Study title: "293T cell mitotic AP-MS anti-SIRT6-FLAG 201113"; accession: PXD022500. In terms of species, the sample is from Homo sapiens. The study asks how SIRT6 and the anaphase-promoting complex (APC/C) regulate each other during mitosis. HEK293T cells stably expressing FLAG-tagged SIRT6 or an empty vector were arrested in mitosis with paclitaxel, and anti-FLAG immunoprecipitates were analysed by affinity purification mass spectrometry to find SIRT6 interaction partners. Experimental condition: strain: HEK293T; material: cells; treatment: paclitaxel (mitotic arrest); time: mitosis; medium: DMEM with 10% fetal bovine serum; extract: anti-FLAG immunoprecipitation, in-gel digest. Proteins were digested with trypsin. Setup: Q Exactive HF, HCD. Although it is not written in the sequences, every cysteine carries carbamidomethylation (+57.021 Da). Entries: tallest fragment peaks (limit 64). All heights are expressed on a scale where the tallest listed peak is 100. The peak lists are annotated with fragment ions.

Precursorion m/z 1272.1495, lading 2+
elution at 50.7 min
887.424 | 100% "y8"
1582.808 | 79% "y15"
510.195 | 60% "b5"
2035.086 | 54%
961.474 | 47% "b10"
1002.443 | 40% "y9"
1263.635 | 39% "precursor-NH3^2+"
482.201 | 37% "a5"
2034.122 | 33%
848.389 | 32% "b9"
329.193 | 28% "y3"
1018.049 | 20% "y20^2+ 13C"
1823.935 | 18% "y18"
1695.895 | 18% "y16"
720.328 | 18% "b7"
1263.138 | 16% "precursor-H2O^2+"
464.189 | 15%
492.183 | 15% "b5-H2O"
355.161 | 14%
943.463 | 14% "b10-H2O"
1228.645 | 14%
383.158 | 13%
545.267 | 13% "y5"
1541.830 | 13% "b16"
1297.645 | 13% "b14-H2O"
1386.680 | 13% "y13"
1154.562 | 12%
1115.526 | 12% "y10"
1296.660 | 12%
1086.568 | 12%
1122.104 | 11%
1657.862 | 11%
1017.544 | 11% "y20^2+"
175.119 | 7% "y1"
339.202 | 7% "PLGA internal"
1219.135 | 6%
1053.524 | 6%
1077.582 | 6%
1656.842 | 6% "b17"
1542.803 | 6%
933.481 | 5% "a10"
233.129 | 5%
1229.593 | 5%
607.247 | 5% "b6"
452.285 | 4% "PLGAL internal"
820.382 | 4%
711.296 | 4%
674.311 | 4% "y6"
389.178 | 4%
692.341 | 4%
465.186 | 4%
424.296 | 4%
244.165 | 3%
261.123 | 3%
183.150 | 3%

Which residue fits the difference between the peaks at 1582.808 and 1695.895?
Gap: 113.087 | Match: leucine or isoleucine (L/I) | Residue mass: 113.084

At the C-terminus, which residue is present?
Arginine, written R.

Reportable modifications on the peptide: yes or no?
The answer is yes: deamidation on N17.

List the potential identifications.
EGDAHPLGALPVGTLIN(deam)NVESEPGR, 0.99

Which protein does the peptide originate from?
Large ribosomal subunit protein uL2m (MRPL2, Q5T653), residues 178 to 202.

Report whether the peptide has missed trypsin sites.
Missed cleavages: none.